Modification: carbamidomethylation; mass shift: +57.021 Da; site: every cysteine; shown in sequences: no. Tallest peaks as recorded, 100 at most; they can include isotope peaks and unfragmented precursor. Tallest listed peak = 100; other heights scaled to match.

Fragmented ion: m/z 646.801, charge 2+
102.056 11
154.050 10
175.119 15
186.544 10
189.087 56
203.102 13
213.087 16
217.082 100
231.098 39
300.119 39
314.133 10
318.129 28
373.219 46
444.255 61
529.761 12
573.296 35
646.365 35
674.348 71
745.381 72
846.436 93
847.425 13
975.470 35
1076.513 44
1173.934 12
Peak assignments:
- y1, 175.119
- y3, 373.219
- y4, 444.255
- y5, 573.296
- y6, 674.348
- y7, 745.381
- y8, 846.436
- y9, 975.470
- y10, 1076.513
- b2, 217.082
- b3, 318.129
- y10-H2O^2+, 529.761
- b3-H2O, 300.119
- a2, 189.087
- ET-CO internal, 203.102
- ET-H2O internal, 213.087
- ET internal, 231.098
- immonium E, 102.056
Leading candidate: SETETATEAPTR
Confidence: 99%
Modified residues: none
Monoisotopic mass: 1291.5892 Da
Share of listed intensity explained: 90%
From protein: Uncharacterized protein (MXAN_0656, Q1DEJ9)
Taxon: Myxococcus xanthus
Precursor neutral mass: 1291.587 Da
Stretches of unproven order: S1-E2, P10-T11

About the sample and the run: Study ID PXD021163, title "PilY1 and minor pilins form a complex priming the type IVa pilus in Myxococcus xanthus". This one is from Myxococcus xanthus DK 1622. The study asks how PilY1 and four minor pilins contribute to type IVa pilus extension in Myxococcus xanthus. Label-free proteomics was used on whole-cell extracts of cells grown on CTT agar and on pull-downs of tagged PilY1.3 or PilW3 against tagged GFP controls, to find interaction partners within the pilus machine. Conditions of this sample: strain: DK1622 derivative. The protein sample was treated with trypsin for digestion. Analysis was carried out on Q Exactive.